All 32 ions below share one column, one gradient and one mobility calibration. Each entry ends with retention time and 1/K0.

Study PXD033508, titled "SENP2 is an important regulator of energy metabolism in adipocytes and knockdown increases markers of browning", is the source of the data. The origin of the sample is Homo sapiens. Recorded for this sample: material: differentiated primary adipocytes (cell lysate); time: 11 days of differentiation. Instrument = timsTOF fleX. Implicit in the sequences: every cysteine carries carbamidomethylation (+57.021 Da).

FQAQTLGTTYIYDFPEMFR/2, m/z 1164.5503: 79.0 min, 1/K0 1.237
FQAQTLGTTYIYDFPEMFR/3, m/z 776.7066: 79.0 min, 1/K0 0.967
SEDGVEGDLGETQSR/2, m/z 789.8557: 10.6 min, 1/K0 0.965
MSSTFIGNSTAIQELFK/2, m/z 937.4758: 67.1 min, 1/K0 1.136
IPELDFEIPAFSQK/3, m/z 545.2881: 69.2 min, 1/K0 0.795
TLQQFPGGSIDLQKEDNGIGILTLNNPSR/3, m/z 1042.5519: 56.7 min, 1/K0 1.050
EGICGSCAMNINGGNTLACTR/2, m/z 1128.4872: 30.0 min, 1/K0 1.183
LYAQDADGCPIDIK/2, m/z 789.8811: 27.0 min, 1/K0 1.013
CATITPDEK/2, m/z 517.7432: 5.3 min, 1/K0 0.816
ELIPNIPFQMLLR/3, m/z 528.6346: 79.9 min, 1/K0 0.817
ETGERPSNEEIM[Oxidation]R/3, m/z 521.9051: 5.1 min, 1/K0 0.756
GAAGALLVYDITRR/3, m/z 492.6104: 46.1 min, 1/K0 0.802
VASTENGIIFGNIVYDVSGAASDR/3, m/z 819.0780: 74.7 min, 1/K0 0.920
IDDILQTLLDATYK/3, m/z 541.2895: 80.2 min, 1/K0 0.811
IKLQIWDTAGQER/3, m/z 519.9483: 35.2 min, 1/K0 0.763
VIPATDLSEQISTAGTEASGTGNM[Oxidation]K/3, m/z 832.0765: 36.9 min, 1/K0 1.061
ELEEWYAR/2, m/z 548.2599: 28.8 min, 1/K0 0.858
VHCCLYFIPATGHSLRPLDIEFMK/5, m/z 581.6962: 56.1 min, 1/K0 0.907
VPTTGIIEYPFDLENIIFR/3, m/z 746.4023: 80.4 min, 1/K0 0.949
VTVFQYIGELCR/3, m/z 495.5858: 70.0 min, 1/K0 0.746
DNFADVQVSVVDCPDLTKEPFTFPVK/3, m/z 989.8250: 66.1 min, 1/K0 1.015
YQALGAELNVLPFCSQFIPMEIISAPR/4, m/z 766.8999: 80.3 min, 1/K0 0.961
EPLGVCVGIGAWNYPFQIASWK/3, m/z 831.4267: 79.7 min, 1/K0 1.005
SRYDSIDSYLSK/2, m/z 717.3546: 28.3 min, 1/K0 0.965
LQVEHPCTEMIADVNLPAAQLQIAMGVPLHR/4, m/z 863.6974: 68.0 min, 1/K0 1.037
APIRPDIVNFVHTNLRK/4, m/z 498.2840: 35.9 min, 1/K0 0.750
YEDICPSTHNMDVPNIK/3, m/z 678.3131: 28.0 min, 1/K0 0.857
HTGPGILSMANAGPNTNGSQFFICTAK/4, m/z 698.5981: 50.0 min, 1/K0 0.955
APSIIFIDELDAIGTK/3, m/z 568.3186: 76.1 min, 1/K0 0.814
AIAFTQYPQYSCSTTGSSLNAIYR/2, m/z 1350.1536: 48.7 min, 1/K0 1.346
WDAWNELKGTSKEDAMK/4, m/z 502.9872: 33.1 min, 1/K0 0.811
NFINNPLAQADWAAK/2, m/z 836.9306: 52.6 min, 1/K0 1.054